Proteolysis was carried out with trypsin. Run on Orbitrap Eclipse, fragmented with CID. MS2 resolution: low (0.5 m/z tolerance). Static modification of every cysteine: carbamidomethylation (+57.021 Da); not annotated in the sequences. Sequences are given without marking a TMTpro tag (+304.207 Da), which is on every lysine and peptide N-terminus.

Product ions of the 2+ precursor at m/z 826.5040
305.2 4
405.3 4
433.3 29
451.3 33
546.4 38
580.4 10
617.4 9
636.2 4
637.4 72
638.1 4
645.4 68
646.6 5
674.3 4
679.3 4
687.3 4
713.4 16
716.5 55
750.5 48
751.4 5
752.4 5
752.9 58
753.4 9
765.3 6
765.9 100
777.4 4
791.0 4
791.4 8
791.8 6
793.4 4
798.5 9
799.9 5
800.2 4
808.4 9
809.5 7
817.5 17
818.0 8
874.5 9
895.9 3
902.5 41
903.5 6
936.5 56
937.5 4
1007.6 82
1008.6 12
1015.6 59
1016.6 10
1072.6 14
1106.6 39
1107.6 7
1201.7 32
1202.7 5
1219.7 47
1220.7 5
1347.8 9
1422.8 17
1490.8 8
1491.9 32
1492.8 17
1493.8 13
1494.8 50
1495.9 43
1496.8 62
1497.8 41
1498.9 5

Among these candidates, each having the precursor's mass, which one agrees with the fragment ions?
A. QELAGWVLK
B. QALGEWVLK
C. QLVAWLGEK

QLVAWLGEK, choice C. Looking at matched b and y ions, we get 4 for A, 6 for B and 16 for C.

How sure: confident
Peak labels: a_1+ = 405.3 | b_1+ = 433.3 | y_1+ = 451.3 | b_2+ = 546.4 | y_2+ = 580.4 | a_3+ = 617.4 | y_3+ = 637.4 | b_3+ = 645.4 | b_3+ 13C = 646.6 | b_4+ = 716.5 | y_4+ = 750.5 | y_4+ 13C = 751.4 | prec-H2O++ = 817.5 | a_5+ = 874.5 | b_5+ = 902.5 | b_5+ 13C = 903.5 | y_5+ = 936.5 | y_5+ 13C = 937.5 | y_6+ = 1007.6 | y_6+ 13C = 1008.6 | b_6+ = 1015.6 | b_6+ 13C = 1016.6 | b_7+ = 1072.6 | y_7+ = 1106.6 | y_7+ 13C = 1107.6 | b_8+ = 1201.7 | y_8+ = 1219.7 | y_8+ 13C = 1220.7